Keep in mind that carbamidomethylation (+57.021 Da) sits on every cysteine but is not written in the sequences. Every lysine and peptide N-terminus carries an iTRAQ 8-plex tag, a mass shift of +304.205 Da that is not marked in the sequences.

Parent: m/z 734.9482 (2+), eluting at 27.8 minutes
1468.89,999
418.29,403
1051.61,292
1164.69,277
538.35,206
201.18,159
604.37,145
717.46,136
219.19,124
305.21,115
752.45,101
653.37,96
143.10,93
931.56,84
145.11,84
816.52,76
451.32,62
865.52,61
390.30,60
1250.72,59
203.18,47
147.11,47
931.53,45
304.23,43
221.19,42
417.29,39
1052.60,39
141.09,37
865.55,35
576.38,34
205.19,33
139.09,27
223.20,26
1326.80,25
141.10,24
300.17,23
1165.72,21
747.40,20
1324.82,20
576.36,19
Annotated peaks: y1 at 451.32; y2 at 538.35; y3 at 653.37; y4 at 752.45; y5 at 865.52; y6 at 1051.61; b1 at 418.29; b2 at 604.37; b3 at 717.46; b4 at 816.52; b5 at 931.56; a1 at 390.30; a2 at 576.38; precursor at 1468.89; WL internal at 300.17; tag ion at 305.21
Top hit: IWLVDSK
Probability: 99%
Chemical formula: C55[13C]14H113N15[15N]2O17
Precursor error: -6.3 ppm
Share of listed intensity explained: 68%
Backbone bonds with an ion: 6 of 6
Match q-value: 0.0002
Residues the ladder does not order: none

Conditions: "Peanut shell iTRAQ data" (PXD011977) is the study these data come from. Taxon: Arachis hypogaea. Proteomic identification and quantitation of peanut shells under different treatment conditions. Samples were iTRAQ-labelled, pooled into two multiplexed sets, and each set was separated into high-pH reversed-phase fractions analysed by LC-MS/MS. Experimental condition: run type: fraction series; material: shell; extract: high-pH reversed-phase peptide fraction; itraq channels: mixed treatment conditions. Proteins were cut into peptides with trypsin. For these measurements the instrument was TripleTOF 5600.